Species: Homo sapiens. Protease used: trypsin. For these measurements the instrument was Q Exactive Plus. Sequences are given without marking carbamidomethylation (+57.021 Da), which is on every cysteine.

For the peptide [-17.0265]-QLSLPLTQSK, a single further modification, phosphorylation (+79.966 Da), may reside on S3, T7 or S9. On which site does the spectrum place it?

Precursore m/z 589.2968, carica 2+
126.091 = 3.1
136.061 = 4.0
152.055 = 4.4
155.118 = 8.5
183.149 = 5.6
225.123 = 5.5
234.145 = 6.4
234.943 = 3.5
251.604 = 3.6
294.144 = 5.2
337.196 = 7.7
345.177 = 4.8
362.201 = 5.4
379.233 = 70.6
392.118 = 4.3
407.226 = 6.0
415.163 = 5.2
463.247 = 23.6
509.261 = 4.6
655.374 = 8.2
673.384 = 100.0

Site = S3; peptide = [-17.0265]-QLS[+79.9663]LPLTQSK. Looking at y6^2 at 337.196, y4 at 463.247 and y6 at 673.384, the match is with S3, not with T7. Evidence: y6^2 at 337.196, y4 at 463.247 and y6 at 673.384. Fits S3. Does not fit S9.

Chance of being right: 0.99
Annotated peaks:
- b2, 225.123
- y2, 234.145
- b3-98, 294.144
- y6^2, 337.196
- y3-17, 345.177
- y3, 362.201
- b3, 392.118
- b4-98, 407.226
- y4, 463.247
- y6-18, 655.374
- y6, 673.384